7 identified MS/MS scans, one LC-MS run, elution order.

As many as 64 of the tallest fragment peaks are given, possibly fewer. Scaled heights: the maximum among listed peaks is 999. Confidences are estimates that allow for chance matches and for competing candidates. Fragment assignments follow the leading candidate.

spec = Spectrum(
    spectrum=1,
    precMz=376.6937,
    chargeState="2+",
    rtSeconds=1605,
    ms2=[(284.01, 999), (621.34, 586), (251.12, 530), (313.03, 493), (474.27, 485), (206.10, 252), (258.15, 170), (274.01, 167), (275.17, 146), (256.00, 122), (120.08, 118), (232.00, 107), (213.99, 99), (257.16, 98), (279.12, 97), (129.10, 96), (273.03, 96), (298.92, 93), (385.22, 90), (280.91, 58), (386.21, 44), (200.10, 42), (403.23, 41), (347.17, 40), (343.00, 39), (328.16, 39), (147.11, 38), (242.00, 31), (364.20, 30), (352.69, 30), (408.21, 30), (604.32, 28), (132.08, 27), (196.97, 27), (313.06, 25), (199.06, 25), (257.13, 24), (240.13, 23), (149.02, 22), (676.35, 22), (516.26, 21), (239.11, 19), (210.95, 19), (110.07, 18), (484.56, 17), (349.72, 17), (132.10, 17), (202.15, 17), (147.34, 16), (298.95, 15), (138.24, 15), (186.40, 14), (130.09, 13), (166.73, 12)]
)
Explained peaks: 147.11 [y1], 275.17 [y2], 403.23 [y3], 474.27 [y4], 621.34 [y5], 279.12 [b2], 129.10 [y1-H2O], 130.09 [y1-NH3], 257.16 [y2-H2O], 258.15 [y2-NH3], 385.22 [y3-H2O], 386.21 [y3-NH3], 251.12 [a2], 328.16 [internal AQQ], 347.17 [internal FAQ], 120.08 [F immonium]
Candidate: MFAQQK
Probability: 0.99

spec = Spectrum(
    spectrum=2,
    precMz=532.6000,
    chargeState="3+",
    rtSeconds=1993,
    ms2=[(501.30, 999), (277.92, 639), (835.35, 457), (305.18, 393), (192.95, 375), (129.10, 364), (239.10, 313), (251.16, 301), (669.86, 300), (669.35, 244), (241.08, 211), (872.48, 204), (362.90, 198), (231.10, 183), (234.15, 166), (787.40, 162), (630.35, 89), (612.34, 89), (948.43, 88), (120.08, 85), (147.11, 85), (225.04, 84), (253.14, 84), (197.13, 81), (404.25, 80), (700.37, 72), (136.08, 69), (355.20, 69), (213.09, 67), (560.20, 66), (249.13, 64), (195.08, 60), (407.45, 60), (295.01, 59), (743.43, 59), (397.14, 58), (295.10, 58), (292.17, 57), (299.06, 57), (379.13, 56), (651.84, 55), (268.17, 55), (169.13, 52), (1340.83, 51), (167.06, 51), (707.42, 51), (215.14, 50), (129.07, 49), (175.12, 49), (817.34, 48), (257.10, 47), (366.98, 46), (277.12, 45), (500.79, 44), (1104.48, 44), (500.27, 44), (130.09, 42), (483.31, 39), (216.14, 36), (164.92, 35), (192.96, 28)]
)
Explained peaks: 147.11 [y1], 234.15 [y2], 305.18 [y3], 404.25 [y4], 501.30 [y5], 251.16 [y5++], 630.35 [y6], 743.43 [y7], 872.48 [y8], 500.79 [y9++], 669.35 [y12++], 129.10 [y1-H2O], 130.09 [y1-NH3], 216.14 [y2-H2O], 612.34 [y6-H2O], 241.08 [b2-H2O], 835.35 [b7-H2O], 948.43 [b8-H2O], 231.10 [a2], 169.13 [internal PV-CO], 197.13 [internal PV], 268.17 [internal PVA], 292.17 [internal YK], 355.20 [internal PVAS], 500.27 [internal KEIE], 136.08 [Y immonium]
Candidate: EESSYKEIEPVASK
Probability: 0.99

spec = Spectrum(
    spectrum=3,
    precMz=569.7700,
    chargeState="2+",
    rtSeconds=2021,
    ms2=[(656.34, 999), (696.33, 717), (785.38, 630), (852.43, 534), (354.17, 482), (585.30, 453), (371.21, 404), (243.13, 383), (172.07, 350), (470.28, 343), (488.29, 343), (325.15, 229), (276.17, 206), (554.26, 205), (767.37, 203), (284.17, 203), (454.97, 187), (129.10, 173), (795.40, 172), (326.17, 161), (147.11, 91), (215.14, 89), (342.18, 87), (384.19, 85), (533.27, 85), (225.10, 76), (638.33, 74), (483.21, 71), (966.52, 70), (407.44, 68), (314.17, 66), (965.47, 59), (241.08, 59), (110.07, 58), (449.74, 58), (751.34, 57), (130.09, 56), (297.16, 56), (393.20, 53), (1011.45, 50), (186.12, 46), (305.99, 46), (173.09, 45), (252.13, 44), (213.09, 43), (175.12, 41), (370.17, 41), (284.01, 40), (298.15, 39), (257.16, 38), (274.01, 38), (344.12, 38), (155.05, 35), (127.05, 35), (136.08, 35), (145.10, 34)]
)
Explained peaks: 147.11 [y1], 284.17 [y2], 371.21 [y3], 470.28 [y4], 585.30 [y5], 656.34 [y6], 785.38 [y7], 393.20 [y7++], 449.74 [y8++], 241.08 [b2], 354.17 [b3], 483.21 [b4], 129.10 [y1-H2O], 130.09 [y1-NH3], 638.33 [y6-H2O], 767.37 [y7-H2O], 384.19 [y7-H2O++], 213.09 [a2], 326.17 [a3], 215.14 [internal EL-CO], 225.10 [internal SH], 243.13 [internal EL], 314.17 [internal LEA], 110.07 [H immonium]
Candidate: [-17.0265]-QELEADVSHK
Probability: 0.90

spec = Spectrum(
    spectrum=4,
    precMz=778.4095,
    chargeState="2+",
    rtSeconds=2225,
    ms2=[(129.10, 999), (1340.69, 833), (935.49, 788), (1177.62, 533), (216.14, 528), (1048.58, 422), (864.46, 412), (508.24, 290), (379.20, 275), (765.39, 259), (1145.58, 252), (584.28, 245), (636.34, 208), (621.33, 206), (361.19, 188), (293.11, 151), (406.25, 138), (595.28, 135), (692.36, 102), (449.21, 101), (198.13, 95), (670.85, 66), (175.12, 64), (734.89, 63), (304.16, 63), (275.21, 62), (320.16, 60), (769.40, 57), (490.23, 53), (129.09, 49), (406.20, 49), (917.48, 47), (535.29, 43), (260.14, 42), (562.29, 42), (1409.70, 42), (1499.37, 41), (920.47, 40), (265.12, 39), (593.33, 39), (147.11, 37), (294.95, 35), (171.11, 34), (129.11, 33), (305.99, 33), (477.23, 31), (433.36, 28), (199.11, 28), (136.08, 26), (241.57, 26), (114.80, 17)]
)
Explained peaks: 147.11 [y1], 275.21 [y2], 406.25 [y3], 535.29 [y4], 636.34 [y5], 765.39 [y6], 864.46 [y7], 935.49 [y8], 1048.58 [y9], 1177.62 [y10], 1340.69 [y11], 670.85 [y11++], 734.89 [y12++], 216.14 [b2], 379.20 [b3], 508.24 [b4], 621.33 [b5], 692.36 [b6], 920.47 [b8], 1409.70 [b12], 129.10 [y1-H2O], 917.48 [y8-H2O], 198.13 [b2-H2O], 199.11 [b2-NH3], 361.19 [b3-H2O], 490.23 [b4-H2O], 593.33 [a5], 769.40 [precursor-H2O++], 171.11 [internal AV], 260.14 [internal MK], 265.12 [internal YE-CO], 293.11 [internal YE], 406.20 [internal YEI], 477.23 [internal YEIA], 136.08 [Y immonium]
Candidate: SKYEIAVETEMKK
Probability: 0.99

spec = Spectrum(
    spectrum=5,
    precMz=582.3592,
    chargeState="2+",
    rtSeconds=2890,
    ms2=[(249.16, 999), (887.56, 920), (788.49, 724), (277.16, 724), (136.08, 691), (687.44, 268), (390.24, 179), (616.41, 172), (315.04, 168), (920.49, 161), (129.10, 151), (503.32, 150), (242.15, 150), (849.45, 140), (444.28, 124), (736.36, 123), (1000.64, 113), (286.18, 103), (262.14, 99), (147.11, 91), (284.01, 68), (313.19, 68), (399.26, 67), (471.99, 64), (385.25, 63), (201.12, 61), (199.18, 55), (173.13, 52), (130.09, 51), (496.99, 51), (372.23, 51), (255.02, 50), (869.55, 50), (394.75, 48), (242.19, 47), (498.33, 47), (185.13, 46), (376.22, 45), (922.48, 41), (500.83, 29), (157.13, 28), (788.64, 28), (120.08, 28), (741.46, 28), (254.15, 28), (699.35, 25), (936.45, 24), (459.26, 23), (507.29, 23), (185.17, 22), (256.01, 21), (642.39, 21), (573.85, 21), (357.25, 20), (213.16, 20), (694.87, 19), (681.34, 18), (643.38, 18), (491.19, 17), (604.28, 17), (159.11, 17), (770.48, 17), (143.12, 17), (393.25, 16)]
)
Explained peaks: 147.11 [y1], 262.14 [y2], 390.24 [y3], 503.32 [y4], 616.41 [y5], 687.44 [y6], 788.49 [y7], 394.75 [y7++], 887.56 [y8], 444.28 [y8++], 1000.64 [y9], 500.83 [y9++], 277.16 [b2], 376.22 [b3], 129.10 [y1-H2O], 130.09 [y1-NH3], 372.23 [y3-H2O], 770.48 [y7-H2O], 869.55 [y8-H2O], 459.26 [b4-H2O], 643.38 [b6-H2O], 249.16 [a2], 573.85 [precursor-NH3++], 157.13 [internal AL-CO], 173.13 [internal VT-CO], 185.13 [internal AL], 185.17 [internal LV-CO], 201.12 [internal VT], 213.16 [internal LV], 242.19 [internal IK], 286.18 [internal TAL], 385.25 [internal LVTA], 399.26 [internal TALI], 136.08 [Y immonium]
Candidate: YLVTALIKDK
Probability: 0.99

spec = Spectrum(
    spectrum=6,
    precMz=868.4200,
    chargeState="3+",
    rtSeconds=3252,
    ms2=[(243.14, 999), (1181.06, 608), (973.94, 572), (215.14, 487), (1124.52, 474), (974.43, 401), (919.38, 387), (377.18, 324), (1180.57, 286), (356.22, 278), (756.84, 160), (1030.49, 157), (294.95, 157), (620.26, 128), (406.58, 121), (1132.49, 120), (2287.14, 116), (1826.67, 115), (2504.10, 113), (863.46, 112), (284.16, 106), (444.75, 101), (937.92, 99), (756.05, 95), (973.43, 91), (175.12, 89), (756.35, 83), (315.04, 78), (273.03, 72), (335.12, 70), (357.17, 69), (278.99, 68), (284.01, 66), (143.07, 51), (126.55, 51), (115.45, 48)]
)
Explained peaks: 175.12 [y1], 377.18 [y3], 620.26 [y6], 919.38 [y9], 1132.49 [y11], 756.35 [y14++], 973.94 [y18++], 1030.49 [y19++], 1124.52 [y21++], 1181.06 [y22++], 243.14 [b2], 356.22 [b3], 215.14 [a2]
Candidate: IEISTIASNYHLEVNPSDAGN[+0.9840]SDR
Probability: 0.90

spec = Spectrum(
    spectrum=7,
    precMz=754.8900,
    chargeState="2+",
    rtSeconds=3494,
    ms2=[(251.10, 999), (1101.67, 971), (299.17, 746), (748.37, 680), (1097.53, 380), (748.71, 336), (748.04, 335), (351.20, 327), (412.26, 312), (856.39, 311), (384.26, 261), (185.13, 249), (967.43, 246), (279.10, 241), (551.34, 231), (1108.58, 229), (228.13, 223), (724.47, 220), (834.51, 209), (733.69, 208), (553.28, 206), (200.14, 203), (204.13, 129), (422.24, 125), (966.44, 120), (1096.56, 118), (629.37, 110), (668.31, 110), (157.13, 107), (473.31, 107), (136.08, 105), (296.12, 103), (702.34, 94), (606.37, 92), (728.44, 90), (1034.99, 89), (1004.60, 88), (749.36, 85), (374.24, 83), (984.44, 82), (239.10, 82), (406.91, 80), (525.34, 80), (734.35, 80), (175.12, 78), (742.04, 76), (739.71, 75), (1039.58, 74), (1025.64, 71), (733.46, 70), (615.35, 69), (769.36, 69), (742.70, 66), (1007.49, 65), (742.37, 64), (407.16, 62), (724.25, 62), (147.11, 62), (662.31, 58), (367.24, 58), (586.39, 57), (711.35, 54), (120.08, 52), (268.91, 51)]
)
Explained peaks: 147.11 [y1], 204.13 [y2], 351.20 [y3], 422.24 [y4], 553.28 [y5], 668.31 [y6], 769.36 [y7], 856.39 [y8], 984.44 [y9], 1097.53 [y10], 185.13 [b2], 299.17 [b3], 412.26 [b4], 525.34 [b5], 966.44 [y9-H2O], 967.43 [y9-NH3], 157.13 [a2], 384.26 [a4], 120.08 [F immonium]
Candidate: ALNILQSTN[+0.9840]MAFGK
Probability: 0.90

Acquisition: The specimen is from Homo sapiens. The proteins were cleaved with trypsin. These are HCD spectra.